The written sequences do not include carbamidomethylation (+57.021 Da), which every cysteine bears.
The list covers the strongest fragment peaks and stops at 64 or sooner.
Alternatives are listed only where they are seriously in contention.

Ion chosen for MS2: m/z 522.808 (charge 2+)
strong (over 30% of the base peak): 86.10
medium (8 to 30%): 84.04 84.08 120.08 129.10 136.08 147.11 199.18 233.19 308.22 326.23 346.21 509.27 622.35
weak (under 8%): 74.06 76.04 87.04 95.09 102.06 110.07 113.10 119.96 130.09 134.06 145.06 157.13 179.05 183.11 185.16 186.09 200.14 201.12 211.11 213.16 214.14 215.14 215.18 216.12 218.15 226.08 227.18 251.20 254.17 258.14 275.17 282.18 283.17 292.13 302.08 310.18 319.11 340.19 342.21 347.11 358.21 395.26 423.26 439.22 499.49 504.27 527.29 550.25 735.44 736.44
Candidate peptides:
1. (pyro)-QVVIIYAGAK, 99%
Matched intensity: 68%
Cleavages seen: 8 of 9
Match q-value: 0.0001
Observed mass: 1043.601 Da
Order not shown by the fragments: Q1-V2
Annotation: 86.10: imm L/I, 622.35: y6, 509.27: y5, 147.11: y1, 84.08: imm K-NH3, 129.10: y1-H2O, 346.21: y4, 199.18: internal-II-CO, 136.08: imm Y, 84.04: a1, 310.18: b3, 275.17: y3, 130.09: y1-NH3, 185.16: internal-VI-CO, 735.44: y7, 183.11: a2, 423.26: b4, 292.13: internal-YAG, 227.18: internal-II, 258.14: y3-NH3, 282.18: a3, 395.26: a4, 218.15: y2, 213.16: internal-VI, 201.12: y2-NH3, 200.14: y2-H2O, 211.11: b2

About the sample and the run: Sample conditions: organism: Helicobacter pylori. The proteins had been digested by trypsin.